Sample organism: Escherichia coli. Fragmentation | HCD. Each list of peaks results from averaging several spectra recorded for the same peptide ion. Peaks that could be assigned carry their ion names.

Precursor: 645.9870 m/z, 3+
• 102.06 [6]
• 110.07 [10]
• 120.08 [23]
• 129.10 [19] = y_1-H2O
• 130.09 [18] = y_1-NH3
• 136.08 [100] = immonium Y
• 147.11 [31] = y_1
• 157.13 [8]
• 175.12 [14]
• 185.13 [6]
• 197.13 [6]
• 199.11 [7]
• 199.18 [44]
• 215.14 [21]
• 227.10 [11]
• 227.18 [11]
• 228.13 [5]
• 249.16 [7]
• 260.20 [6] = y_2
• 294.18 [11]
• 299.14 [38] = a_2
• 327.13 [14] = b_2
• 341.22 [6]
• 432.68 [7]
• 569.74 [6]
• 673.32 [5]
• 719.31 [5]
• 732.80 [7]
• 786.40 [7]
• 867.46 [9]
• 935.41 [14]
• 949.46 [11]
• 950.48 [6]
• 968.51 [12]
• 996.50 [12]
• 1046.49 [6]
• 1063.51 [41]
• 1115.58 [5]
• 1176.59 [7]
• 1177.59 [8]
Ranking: {"YYLATGGGDISQAEVLLK, carrying a potassium ion in place of a proton (+37.956 Da) at an undetermined site": "60%"}